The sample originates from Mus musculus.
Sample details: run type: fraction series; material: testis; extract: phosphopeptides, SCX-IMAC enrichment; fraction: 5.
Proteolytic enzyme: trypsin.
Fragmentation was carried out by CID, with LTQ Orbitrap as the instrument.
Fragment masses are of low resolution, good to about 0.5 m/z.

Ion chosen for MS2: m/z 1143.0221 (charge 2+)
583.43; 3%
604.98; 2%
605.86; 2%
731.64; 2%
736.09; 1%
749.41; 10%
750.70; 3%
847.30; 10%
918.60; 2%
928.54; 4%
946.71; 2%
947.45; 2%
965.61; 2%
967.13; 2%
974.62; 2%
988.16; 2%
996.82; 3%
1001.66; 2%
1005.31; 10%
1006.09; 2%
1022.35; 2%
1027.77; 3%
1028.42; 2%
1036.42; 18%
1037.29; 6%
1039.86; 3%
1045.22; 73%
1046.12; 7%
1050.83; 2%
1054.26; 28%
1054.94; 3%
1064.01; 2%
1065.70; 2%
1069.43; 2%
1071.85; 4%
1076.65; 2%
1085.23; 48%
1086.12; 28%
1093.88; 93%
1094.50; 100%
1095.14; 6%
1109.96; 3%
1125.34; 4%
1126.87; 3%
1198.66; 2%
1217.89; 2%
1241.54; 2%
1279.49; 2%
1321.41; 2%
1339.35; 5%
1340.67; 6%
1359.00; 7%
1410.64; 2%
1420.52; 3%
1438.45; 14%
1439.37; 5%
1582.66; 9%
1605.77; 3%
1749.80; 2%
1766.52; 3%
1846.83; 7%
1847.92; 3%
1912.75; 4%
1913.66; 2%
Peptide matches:
1) DRS[+79.9663]PS[+79.9663]PLRGNVVPS[+79.9663]PLPTR [35%]
Precursor neutral mass: 2284.030 Da
Peak identities:
y5: 583.43
y7 +PS[+79.9663]: 847.30
y9 +VV: 1045.22
y14: 1582.66
y16 +PS[+79.9663]: 1846.83
y18²⁺ +RS[+79.9663]: 1085.23
b8: 1069.43
b11 +GNV: 1339.35
b12 +V: 1438.45
b16: 1912.75
b17²⁺ +P: 1005.31
y7-H3PO4: 749.41
y9-H3PO4: 947.45
y18-H3PO4²⁺: 1036.42
b5-H3PO4: 604.98
b11-H3PO4: 1241.54
b11-H2O: 1321.41
b12-H3PO4: 1340.67
b12-H2O: 1420.52
prec-H3PO4²⁺: 1094.50
y9 13C: 1046.12
b12 13C: 1439.37
y16 13C: 1847.92
b16 13C: 1913.66